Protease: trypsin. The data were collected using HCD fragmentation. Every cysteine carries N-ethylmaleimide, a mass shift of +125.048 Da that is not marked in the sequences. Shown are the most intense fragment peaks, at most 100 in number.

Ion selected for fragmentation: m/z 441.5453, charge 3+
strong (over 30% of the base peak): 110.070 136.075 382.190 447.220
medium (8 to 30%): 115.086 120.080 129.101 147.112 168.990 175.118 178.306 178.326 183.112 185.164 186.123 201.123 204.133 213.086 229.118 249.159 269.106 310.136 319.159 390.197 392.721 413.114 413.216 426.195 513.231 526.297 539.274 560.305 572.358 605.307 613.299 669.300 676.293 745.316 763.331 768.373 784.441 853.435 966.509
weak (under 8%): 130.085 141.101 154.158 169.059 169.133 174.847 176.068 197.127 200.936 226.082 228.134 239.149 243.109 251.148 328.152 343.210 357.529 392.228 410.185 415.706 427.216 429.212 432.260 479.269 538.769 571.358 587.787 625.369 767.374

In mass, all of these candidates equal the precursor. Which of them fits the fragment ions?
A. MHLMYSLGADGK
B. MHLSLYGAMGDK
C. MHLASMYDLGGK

A. Matching b and y ions: 11 for A, 4 for B and 4 for C.

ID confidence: firm
What each peak is: 110.070 immonium H | 129.101 y1-H2O | 130.085 y1-NH3 | 136.075 immonium Y | 147.112 y1 | 183.112 internal-SL-H2O | 186.123 y2-H2O | 201.123 internal-SL | 204.133 y2 | 251.148 internal-HL | 269.106 b2 | 319.159 y3 | 382.190 b3 | 390.197 y4 | 429.212 y5-H2O | 447.220 y5 | 513.231 b4 | 560.305 y6 | 587.787 y11-NH3^2+ | 676.293 b5 | 745.316 b6-H2O | 763.331 b6